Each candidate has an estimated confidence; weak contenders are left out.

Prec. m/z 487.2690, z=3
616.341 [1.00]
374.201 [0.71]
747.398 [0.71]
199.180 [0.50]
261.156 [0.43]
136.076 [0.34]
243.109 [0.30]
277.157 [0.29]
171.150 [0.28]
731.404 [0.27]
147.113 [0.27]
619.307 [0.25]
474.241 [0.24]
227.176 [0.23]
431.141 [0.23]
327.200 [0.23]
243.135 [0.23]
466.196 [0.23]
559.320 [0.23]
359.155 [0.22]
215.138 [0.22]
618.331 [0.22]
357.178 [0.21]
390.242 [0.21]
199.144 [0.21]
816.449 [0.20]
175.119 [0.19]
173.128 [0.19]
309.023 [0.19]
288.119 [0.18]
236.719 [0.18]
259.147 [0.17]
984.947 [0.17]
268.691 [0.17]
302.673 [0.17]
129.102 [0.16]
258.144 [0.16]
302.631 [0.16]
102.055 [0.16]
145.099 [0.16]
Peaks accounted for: 147.113 is y1; 261.156 is y2; 559.320 is y5; 616.341 is y6; 816.449 is y8; 199.144 is b2; 327.200 is b3; 474.241 is b4; 129.102 is y1-H2O; 171.150 is a2; 243.109 is internal GGQ; 258.144 is internal LGS
Peptide: VVQM[Oxidation]LGSLGGQINK
Match probability: 0.99
Modifications: oxidation on M4 | Formula: C62H110N18O20S | Monoisotopic mass: 1458.7864 Da | Precursor error: -0.9 ppm | Cleavages seen: 8 of 13 | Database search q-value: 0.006 | Measured neutral mass: 1458.785 Da | Residues whose order the peaks leave open: L5-G6, S7-L8, G10-I12

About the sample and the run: Proteins were digested with trypsin. Spectra were acquired on Orbitrap Fusion Lumos.